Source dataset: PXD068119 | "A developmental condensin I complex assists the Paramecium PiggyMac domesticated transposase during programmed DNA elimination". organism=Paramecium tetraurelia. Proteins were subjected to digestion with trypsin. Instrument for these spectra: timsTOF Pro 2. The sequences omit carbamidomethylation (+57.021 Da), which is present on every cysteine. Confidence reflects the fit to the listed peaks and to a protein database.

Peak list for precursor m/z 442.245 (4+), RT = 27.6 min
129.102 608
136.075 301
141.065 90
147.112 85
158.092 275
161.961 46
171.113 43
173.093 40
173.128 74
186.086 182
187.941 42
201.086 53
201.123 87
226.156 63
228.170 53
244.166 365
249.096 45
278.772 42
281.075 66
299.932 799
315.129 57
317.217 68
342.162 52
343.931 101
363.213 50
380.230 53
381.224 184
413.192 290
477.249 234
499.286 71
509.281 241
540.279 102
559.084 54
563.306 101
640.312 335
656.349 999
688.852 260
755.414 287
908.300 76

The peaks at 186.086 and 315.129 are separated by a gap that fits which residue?
The observed gap, 129.043, agrees with the residue mass of glutamate (E), 129.043.

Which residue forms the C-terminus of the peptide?
It is lysine (K).

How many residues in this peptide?
The peptide is 16 residues long.

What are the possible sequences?
NAEVVKPTATVFQHPK 99%

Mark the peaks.
147.112 y1; 244.166 y2; 381.224 y3; 509.281 y4; 656.349 y5; 755.414 y6; 563.306 y10++; 186.086 b2; 315.129 b3; 129.102 y1-H2O; 226.156 y2-H2O; 363.213 y3-H2O; 158.092 a2; 413.192 internal-FQH

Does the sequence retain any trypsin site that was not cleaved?
None.

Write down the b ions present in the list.
b2 and b3.

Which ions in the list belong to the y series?
y1, y2, y3, y4, y5, y6 and y10.